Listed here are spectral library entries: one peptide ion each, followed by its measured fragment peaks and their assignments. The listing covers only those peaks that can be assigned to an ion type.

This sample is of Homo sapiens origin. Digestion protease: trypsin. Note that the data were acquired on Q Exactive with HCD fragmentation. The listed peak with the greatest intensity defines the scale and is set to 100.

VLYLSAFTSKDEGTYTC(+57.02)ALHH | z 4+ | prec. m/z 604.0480
131.082	4	int. SA-CO
136.076	100	y3(3+)
156.077	21	y1
159.076	5	int. SA
173.128	10	int. LS-CO
183.113	4	int. LS-H2O
185.165	55	a2
201.123	8	int. LS
213.160	26	b2
216.135	4	int. SK
249.160	59	int. LY-CO
275.125	13	y2-H2O
277.155	21	int. LY
293.136	10	y2
364.187	4	int. YLS
369.671	4	y6(2+)
376.225	5	b3
406.222	4	y3
477.259	6	y4
637.285	11	y5
716.326	4	y12(2+)
720.331	4	y6-H2O
738.333	14	y6
759.834	4	y13(2+)
810.361	6	y14(2+)
883.893	5	y15(2+)
884.389	7	y15(2+) isotope
901.393	6	y7
919.410	6	y16(2+)
953.926	4	y17-H2O(2+)
962.929	16	y17(2+)
1019.473	4	y18(2+)
1059.471	6	y9
1303.540	7	y11
Confidence: confident, 99%

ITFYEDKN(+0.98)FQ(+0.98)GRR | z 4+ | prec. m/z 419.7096
130.086	18	y3(3+)
136.076	100	Imm-Y
158.093	7	y1-NH3
175.119	35	y1
187.144	20	a2
197.128	6	b2-H2O
215.139	10	b2
332.679	31	y5(2+)
390.191	16	y6(2+)
454.242	23	y7(2+)
511.756	9	y8(2+)
567.274	7	y9-H2O(2+)
576.275	19	y9(2+)
657.806	22	y10(2+)
664.352	15	y5
Confidence: confident, 99%

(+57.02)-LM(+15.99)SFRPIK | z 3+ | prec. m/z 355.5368
129.102	18	y1-H2O
130.086	23	y1-NH3
143.118	100	a1
147.113	20	y1
183.149	5	int. PI-CO
207.080	2	int. M(+15.99)S-CO
211.145	2	int. PI
235.076	2	int. M(+15.99)S
257.180	2	y4(2+)
260.198	2	y2
330.713	9	y5(2+)
357.249	7	y3
365.224	13	y6-H2O(2+)
374.229	25	y6(2+)
415.747	14	y7-CH4SO(2+)
447.748	6	y7(2+)
513.350	5	y4
538.245	3	int. M(+15.99)SFR
660.419	9	y5
747.451	8	y6
Confidence: fairly confident, 90%

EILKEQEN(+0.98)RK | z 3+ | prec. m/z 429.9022
129.102	100	y1-H2O
130.086	8	y1-NH3
147.112	8	y1
209.624	4	y3(2+)
215.139	18	a2
303.214	13	y2
393.689	5	y6-H2O(2+)
402.695	7	y6(2+)
418.242	15	y3
423.898	4	parent-H2O(3+)
457.738	4	y7-H2O(2+)
458.232	9	y7-NH3(2+)
466.744	19	y7(2+)
514.776	5	y8-NH3(2+)
523.285	21	y8(2+)
547.283	8	y4
675.340	8	y5
786.370	4	y6-H2O
804.390	13	y6
Confidence: confident, 99%